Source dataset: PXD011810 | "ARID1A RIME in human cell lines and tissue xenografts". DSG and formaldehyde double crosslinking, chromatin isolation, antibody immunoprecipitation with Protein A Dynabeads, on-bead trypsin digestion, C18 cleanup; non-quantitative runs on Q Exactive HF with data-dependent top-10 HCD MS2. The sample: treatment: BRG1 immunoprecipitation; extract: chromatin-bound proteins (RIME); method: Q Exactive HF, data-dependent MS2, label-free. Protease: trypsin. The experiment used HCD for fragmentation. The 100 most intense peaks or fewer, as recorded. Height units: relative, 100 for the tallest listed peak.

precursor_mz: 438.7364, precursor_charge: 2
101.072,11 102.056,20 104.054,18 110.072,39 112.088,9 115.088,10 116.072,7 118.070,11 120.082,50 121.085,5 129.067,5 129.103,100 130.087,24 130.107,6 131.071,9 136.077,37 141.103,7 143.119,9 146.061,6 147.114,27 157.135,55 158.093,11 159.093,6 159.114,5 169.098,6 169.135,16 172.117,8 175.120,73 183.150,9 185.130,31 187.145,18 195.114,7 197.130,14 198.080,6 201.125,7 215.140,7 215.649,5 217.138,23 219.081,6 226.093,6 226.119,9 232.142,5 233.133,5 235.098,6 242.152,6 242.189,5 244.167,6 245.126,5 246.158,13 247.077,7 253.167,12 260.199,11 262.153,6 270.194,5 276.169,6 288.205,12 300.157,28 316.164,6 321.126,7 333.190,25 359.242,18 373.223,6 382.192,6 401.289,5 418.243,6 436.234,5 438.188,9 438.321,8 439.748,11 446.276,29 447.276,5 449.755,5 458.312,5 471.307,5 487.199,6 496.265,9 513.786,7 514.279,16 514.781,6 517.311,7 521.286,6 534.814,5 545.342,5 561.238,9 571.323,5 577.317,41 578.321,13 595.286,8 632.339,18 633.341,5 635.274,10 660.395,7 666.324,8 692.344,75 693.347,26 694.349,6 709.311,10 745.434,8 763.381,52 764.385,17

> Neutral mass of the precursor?
875.458 Da, obtained as 2 × (m/z − 1.00728).

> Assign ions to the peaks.
175.120 = y1 +R, 262.153 = y2 +S, 333.190 = y3 +A, 446.276 = y4 +I, 577.317 = y5 +M, 692.344 = y6 +D, 763.381 = y7 +A, 382.192 = y7^2+, 185.130 = b2 +LA, 300.157 = b3 +D, 158.093 = y1-NH3, 245.126 = y2-NH3, 316.164 = y3-NH3, 157.135 = a2, 104.054 = immonium M, 112.088 = immonium R-NH3, 447.276 = y4 iso1, 578.321 = y5 iso1, 693.347 = y6 iso1, 694.349 = y6 iso2, 764.385 = y7 iso1

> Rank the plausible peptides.
LADMIASR, 99%

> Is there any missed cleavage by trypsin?
None were missed.